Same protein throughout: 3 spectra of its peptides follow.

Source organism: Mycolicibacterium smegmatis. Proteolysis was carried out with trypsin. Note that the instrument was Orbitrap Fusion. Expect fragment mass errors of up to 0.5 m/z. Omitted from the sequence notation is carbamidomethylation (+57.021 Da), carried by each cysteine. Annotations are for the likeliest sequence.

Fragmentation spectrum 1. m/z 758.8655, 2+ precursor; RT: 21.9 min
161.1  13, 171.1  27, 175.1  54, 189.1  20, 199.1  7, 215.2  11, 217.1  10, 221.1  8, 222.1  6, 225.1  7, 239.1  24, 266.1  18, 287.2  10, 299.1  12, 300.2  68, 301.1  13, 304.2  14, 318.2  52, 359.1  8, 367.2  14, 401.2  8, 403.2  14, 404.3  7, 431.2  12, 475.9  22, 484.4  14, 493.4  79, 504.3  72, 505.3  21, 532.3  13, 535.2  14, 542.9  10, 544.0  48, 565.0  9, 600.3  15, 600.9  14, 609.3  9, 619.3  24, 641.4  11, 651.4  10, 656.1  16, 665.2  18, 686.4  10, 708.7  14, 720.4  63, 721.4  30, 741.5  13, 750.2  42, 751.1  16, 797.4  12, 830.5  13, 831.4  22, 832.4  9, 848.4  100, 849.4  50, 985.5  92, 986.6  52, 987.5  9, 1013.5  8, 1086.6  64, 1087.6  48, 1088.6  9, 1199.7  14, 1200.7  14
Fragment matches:
| m/z | ion |
|---|---|
| 161.1 | a_2 |
| 171.1 | b_2-H2O |
| 175.1 | y_1 |
| 189.1 | b_2 |
| 287.2 | y_2-NH3 |
| 300.2 | b_3-H2O |
| 304.2 | y_2 |
| 318.2 | b_3 |
| 403.2 | y_3 or a_4 |
| 431.2 | b_4 |
| 493.4 | y_8²⁺ |
| 504.3 | y_4 |
| 505.3 | y_4 isotope |
| 532.3 | b_5 |
| 544.0 | y_9²⁺ |
| 600.3 | y_10²⁺ |
| 619.3 | y_5 |
| 641.4 | a_6 |
| 651.4 | b_6-H2O |
| 708.7 | y_12²⁺ |
| 720.4 | y_6 |
| 721.4 | y_6 isotope |
| 750.2 | parent-H2O²⁺ |
| 797.4 | b_7 |
| 830.5 | y_7-H2O |
| 831.4 | y_7-NH3 |
| 832.4 | y_7-NH3 isotope |
| 848.4 | y_7 |
| 849.4 | y_7 isotope |
| 985.5 | y_8 |
| 986.6 | y_8 isotope |
| 1013.5 | b_9 |
| 1086.6 | y_9 |
| 1087.6 | y_9 isotope |
| 1199.7 | y_10 |
Sequence: TSELTHQTDTVER
ID confidence: 99%
Alternatives: n/a

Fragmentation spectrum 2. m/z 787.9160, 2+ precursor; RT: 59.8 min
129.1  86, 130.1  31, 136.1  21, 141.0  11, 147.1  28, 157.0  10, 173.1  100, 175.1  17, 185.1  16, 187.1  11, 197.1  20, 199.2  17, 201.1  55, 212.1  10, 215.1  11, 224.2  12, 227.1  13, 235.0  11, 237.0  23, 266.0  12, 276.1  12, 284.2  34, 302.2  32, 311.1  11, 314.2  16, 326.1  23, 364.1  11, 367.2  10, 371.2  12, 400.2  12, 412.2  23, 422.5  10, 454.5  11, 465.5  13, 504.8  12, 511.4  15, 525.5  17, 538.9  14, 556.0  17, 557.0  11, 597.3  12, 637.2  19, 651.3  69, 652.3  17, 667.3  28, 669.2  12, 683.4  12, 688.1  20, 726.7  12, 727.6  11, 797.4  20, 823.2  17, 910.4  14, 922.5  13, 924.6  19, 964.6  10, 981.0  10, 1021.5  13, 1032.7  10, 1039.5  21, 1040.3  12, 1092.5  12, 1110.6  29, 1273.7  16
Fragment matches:
| m/z | ion |
|---|---|
| 129.1 | y_1-H2O |
| 147.1 | y_1 |
| 224.2 | b_2-H2O |
| 276.1 | y_2 |
| 311.1 | a_3 |
| 412.2 | y_7²⁺ |
| 525.5 | b_5 |
| 651.3 | y_5 |
| 652.3 | y_5 isotope |
| 667.3 | y_12²⁺ |
| 823.2 | y_7 |
| 922.5 | y_8 |
| 924.6 | b_9 |
| 1021.5 | b_10 |
Sequence: KLPSVQVGDPFMEK
ID confidence: 99%
Alternatives: n/a

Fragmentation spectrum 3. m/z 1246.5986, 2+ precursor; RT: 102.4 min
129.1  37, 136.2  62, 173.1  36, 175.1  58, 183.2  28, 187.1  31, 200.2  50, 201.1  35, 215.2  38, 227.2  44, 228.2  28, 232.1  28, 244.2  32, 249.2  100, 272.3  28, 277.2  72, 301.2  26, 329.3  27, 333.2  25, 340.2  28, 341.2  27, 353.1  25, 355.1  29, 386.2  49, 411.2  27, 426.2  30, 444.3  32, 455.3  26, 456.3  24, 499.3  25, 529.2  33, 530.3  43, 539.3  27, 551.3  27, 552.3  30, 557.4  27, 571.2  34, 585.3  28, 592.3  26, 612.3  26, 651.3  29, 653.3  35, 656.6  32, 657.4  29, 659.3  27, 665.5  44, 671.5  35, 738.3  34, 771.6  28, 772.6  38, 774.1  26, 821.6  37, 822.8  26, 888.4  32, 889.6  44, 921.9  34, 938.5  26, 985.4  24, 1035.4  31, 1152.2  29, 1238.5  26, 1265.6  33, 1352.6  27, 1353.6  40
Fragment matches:
| m/z | ion |
|---|---|
| 175.1 | y_1 |
| 232.1 | y_2 |
| 244.2 | a_3 |
| 272.3 | b_3 |
| 329.3 | y_3 |
| 386.2 | y_4 |
| 426.2 | b_5-H2O |
| 444.3 | b_5 |
| 455.3 | y_5-H2O |
| 530.3 | y_6 |
| 539.3 | b_6-H2O |
| 557.4 | b_6 |
| 653.3 | b_8-H2O |
| 659.3 | y_7 |
| 888.4 | y_10 |
| 938.5 | b_11-H2O |
| 1035.4 | y_11 |
| 1265.6 | y_13 |
| 1352.6 | y_14 |
Sequence: TGLDGIGGVSVLASETFGGDEGSGPGR
ID confidence: 99%
Alternatives: n/a

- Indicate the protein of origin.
  Phosphoribosylformylglycinamidine synthase subunit PurL (purL, I7GEW9).

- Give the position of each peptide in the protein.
  TSELTHQTDTVER (2-14), TGLDGIGGVSVLASETFGGDEGSGPGR (230-256), KLPSVQVGDPFMEK (258-271).

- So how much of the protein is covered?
  54 of 765 residues (7%).